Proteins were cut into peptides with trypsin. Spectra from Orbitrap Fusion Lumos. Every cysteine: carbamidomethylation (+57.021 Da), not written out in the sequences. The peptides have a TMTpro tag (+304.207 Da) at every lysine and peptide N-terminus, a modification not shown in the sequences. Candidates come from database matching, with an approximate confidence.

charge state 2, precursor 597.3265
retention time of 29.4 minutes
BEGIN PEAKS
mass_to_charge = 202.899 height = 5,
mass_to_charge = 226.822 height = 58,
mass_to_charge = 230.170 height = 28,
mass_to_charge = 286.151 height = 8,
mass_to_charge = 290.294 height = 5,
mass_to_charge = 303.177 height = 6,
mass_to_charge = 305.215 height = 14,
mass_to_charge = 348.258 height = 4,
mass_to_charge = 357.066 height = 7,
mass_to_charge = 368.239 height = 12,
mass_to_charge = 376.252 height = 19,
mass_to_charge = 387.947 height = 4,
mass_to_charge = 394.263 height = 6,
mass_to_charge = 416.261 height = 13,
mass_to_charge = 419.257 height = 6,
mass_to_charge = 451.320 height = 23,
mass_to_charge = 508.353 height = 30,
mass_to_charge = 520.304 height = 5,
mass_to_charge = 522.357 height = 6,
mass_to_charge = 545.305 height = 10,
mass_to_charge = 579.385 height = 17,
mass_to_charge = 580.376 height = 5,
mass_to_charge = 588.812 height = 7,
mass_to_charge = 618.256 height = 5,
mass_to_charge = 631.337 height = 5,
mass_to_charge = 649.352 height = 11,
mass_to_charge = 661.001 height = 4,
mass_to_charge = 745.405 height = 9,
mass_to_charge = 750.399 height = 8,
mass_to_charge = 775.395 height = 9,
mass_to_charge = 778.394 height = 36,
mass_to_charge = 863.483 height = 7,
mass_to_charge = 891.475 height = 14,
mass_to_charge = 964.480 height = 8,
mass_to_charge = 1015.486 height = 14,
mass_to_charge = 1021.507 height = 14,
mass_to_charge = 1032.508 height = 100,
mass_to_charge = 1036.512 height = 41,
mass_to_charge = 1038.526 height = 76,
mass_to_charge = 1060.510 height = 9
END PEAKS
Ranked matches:
- NTEEIQR 99%
Modified residues: only the fixed ones | Elemental formula: C43[13C]7H85N13[15N]2O18 | Calculated monoisotopic mass: 1192.6373 Da | Precursor error: +1.0 ppm | Share of listed intensity explained: 24% | Precursor neutral mass: 1192.638 Da
Assignments: 303.177 y2 +QR | 416.261 y3 +I | 545.305 y4 +E | 775.395 y6 +TE | 419.257 b1 +N | 520.304 b2 +T | 649.352 b3 +E | 778.394 b4 +E | 891.475 b5 +I | 286.151 y2-NH3 | 631.337 b3-H2O | 750.399 a4 | 863.483 a5 | 588.812 precursor-NH3++ | 305.215 cleaved tag